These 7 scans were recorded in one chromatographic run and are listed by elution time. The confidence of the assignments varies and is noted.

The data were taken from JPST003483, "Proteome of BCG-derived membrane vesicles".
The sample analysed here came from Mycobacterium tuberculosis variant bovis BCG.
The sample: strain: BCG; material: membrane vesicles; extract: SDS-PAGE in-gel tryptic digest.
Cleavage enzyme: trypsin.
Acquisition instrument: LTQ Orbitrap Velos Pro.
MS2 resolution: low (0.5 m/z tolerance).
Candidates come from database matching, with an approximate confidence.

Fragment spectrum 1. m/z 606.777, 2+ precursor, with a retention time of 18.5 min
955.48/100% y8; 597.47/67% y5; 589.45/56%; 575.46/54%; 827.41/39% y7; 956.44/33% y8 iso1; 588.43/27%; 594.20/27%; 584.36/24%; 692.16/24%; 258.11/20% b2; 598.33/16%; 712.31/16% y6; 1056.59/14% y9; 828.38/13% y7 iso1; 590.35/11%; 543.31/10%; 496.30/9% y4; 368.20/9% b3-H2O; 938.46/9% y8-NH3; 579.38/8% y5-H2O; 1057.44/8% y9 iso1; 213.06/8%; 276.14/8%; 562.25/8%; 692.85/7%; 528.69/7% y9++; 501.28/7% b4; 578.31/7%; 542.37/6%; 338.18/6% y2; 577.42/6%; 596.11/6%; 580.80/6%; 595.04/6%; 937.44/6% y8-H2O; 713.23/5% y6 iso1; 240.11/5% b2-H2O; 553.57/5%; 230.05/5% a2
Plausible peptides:
* [Carbamidomethyl]-VTQDDTGTYR - 0.80

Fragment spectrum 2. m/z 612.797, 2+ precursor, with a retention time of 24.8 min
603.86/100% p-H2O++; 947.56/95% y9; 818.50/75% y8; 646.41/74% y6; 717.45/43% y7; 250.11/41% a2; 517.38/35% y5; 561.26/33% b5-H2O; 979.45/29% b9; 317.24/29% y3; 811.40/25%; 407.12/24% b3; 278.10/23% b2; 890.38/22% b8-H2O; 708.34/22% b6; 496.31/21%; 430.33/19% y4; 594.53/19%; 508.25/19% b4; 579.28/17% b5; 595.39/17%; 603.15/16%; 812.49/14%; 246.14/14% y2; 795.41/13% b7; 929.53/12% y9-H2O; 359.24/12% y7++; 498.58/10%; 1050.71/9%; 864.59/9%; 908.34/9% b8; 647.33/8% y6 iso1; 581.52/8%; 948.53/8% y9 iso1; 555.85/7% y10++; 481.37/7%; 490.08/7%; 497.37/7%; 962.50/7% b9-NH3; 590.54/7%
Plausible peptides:
* [Carbamidomethyl]-GYETAESLAAR - 0.85
Formula: C51H81N15O20; Intensity explained: 82%; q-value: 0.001

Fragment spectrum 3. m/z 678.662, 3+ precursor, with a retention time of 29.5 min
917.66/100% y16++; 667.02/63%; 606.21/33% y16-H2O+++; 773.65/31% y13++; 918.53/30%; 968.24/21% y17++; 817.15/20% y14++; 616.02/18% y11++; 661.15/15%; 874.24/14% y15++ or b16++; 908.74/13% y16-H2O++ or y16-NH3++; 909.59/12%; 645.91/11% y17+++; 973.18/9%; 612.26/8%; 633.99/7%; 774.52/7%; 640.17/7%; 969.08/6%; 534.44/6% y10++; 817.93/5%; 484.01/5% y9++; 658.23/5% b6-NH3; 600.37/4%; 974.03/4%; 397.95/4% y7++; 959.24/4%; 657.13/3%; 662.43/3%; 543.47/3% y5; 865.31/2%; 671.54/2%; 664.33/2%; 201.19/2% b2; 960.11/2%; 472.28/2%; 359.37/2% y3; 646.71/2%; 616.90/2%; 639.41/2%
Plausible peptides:
* VTSNSWEYTGDGH[Carbamidomethyl]ALALR - 0.60
* VTSNSWEYTGD[Carbamidomethyl]GHALALR - 0.05

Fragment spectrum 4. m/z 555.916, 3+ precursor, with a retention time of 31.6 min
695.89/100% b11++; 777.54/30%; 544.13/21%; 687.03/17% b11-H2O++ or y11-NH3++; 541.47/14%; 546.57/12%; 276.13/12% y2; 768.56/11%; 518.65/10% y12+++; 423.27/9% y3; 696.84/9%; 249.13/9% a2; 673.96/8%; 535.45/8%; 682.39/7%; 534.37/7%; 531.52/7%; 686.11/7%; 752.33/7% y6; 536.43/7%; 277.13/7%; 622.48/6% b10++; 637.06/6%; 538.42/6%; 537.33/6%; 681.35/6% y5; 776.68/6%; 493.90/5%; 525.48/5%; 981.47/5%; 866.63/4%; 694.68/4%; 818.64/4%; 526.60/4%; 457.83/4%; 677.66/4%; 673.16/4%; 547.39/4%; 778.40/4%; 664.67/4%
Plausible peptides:
* IYVEKDIAEEFTR with an iron(III) ion in place of three protons (+52.911 Da); the site is not settled - 0.90

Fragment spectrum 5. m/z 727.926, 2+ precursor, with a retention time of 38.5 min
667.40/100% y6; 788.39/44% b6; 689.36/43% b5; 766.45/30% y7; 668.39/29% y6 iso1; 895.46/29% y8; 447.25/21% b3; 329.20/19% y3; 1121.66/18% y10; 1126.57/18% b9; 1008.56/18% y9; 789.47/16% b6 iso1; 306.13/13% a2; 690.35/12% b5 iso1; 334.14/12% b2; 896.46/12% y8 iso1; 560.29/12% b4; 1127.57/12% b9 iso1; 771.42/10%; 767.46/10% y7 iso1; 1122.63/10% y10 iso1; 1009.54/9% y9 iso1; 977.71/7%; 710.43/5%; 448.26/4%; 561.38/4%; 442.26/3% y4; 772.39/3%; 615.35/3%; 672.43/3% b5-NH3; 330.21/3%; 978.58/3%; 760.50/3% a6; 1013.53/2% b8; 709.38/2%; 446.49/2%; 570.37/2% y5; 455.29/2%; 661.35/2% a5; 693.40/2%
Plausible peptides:
* [Carbamidomethyl]-YLLLEVPQLPGR - 0.75

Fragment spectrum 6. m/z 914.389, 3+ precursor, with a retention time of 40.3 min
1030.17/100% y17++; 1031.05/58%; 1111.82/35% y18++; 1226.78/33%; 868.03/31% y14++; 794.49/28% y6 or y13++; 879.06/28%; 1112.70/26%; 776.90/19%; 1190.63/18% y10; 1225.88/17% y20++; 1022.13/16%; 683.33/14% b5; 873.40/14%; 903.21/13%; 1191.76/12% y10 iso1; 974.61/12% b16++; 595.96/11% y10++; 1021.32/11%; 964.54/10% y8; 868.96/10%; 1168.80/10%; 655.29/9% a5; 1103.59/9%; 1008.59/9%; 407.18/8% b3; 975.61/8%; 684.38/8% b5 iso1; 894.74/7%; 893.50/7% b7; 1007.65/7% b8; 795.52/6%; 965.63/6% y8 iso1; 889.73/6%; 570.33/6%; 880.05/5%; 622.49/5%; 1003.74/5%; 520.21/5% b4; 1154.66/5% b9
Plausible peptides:
* YQDIYPLNFDNDPEGLYDEVLR plus an iron(III) ion in place of three protons (+52.911 Da), site not determined - 0.40

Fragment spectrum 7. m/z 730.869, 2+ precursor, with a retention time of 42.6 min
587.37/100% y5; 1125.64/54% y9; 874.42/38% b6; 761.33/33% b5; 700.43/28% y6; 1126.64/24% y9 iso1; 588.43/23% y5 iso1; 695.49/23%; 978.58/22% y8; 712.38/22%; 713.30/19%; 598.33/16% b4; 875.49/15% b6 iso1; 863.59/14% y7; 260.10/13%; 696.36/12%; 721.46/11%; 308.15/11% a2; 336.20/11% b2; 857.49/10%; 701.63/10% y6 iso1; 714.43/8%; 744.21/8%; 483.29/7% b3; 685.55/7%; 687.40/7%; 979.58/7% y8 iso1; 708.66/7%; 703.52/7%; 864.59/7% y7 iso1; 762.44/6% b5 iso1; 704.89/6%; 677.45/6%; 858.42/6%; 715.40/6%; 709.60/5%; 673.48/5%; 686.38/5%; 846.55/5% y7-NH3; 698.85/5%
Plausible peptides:
* [Carbamidomethyl]-FMFDYIPPVFK - 0.70